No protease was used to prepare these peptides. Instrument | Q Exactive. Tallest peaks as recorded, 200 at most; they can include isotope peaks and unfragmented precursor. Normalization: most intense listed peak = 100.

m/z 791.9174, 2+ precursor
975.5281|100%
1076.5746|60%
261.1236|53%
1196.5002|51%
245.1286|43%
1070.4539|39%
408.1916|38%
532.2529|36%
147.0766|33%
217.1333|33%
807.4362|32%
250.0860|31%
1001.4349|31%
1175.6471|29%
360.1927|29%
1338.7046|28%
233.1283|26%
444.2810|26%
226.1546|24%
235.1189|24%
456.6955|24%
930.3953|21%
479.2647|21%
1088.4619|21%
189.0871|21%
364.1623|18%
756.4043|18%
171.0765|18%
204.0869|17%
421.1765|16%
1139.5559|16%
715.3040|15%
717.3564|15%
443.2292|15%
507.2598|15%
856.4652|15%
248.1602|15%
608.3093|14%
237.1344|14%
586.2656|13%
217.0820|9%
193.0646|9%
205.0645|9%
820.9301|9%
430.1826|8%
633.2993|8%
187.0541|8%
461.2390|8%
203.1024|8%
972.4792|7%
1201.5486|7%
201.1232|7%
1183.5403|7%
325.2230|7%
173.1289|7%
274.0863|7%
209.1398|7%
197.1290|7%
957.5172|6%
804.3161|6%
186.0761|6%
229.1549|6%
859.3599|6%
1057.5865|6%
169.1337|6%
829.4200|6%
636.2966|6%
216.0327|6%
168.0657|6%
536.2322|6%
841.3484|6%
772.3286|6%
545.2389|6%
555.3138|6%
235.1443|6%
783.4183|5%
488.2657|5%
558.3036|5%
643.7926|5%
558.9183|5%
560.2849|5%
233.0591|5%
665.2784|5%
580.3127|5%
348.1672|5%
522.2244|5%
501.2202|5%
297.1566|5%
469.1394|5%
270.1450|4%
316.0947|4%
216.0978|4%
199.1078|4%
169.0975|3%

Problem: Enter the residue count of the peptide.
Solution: The peptide has 14 residues.

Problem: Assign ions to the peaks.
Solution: y2 at 248.16, y4 at 444.28, y7 at 807.44, y9 at 975.53, y9²⁺ at 488.27, y10 at 1076.57, y11 at 1175.65, y12 at 1338.70, b2 at 245.13, b3 at 408.19, b4 at 507.26, b5 at 608.31, b10 at 1139.56, y5-H2O at 555.31, y9-H2O at 957.52, y9-H2O²⁺ at 479.26, a2 at 217.13, a5 at 580.31, internal TPA at 270.15, internal PVK at 325.22, internal PYV at 360.19, internal PHE at 364.16, internal PYVT at 461.24, internal PAPHE at 532.25, internal PHEPV at 560.28

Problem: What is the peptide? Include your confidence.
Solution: FPYVTPAPHEPVKT
Posterior probability: 0.99

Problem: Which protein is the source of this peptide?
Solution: E3 ubiquitin-protein ligase MGRN1 (Mgrn1, Q9D074, Mus musculus), residues 70 to 83.